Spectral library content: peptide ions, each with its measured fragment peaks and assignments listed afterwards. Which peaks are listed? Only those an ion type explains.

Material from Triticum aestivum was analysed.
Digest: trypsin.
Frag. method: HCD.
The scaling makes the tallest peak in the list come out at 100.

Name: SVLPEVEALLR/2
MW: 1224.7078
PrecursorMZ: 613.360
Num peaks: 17
157.134 5 internal AL-CO
159.113 46 a2
175.120 20 y1
183.150 11 internal LP-CO
185.130 6 internal AL
187.108 57 b2
199.108 16 internal PE-CO
211.145 12 internal LP
227.103 25 internal PE
326.173 7 internal PEV
463.770 33 y8(2+)
472.326 11 y4
601.371 18 y5
700.439 38 y6
829.477 29 y7
926.533 100 y8
1039.618 10 y9
Confidence: confident, 99%

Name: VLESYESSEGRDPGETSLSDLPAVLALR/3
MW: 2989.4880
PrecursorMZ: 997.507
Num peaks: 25
136.076 24 immonium Y
175.120 21 y1
185.165 61 a2
213.160 43 b2
243.135 8 internal LE
342.202 11 b3
370.247 8 y7(2+)
472.326 9 y4
739.484 100 y7
852.570 39 y8
967.591 18 y9
984.027 12 y19(2+)
984.531 17 y19(2+) 13C
1054.629 58 y10
1092.076 15 y21(2+)
1135.593 33 y22(2+)
1167.717 15 y11
1200.119 24 y23(2+)
1254.766 19 y12
1281.640 16 y24(2+)
1325.150 22 y25(2+)
1352.609 17 b12
1355.804 13 y13
1399.701 8 b27-H2O(2+)
1638.899 13 y16
Confidence: confident, 99%

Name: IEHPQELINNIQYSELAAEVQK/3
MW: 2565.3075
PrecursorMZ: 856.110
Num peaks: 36
110.071 77 immonium H
129.103 65 y1-H2O
130.087 22 y1-NH3
136.076 68 immonium Y
147.113 51 y1
228.135 36 internal IN
229.094 42 internal NN
242.151 17 internal IQ
257.162 22 y2-H2O
258.144 38 y2-NH3
275.173 23 y2
342.180 19 internal INN
374.242 39 y3
380.196 36 b3
424.220 26 b7(2+)
503.285 35 y4
537.786 16 b9(2+)
574.321 58 y5
586.291 21 b10-NH3(2+)
594.806 38 b10(2+)
645.358 65 y6
651.339 16 b11(2+)
734.349 36 b6
758.445 51 y7
847.436 84 b7
887.489 33 y8
960.516 79 b8
974.515 78 y9
1074.564 56 b9
1137.579 85 y10
1171.561 20 b10-NH3
1188.605 100 b10
1248.620 38 y11-NH3
1265.637 43 y11
1301.685 28 b11
1429.739 19 b12
Confidence: confident, 99%